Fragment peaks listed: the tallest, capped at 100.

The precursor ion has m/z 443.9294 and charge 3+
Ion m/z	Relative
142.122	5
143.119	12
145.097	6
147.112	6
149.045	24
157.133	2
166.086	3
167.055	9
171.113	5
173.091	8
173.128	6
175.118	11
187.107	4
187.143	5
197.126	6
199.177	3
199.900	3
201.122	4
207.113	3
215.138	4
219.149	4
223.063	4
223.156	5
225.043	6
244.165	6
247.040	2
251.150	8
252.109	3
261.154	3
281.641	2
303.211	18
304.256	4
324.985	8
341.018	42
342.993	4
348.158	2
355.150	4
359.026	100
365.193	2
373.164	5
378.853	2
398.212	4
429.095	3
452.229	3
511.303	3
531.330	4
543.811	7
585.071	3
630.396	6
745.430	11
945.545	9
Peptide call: ITAVSLDVLDKR, confident
Mods: none
Elemental formula: C58H104N16O19
Monoisotopic mass: 1328.7664 Da
Mass error: +0.0 ppm
Explained intensity: 18%
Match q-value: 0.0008
Protein's organism: Homo sapiens
Labelled peaks: 175.12 y1, 187.14 a2, 197.13 b2-18, 215.14 b2, 303.21 y2, 531.33 y4, 630.40 y5, 745.43 y6, 945.55 y8

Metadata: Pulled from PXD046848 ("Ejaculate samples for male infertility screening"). Source organism: Homo sapiens. The sample was digested using trypsin. What were the spectra measured on? Q Exactive HF.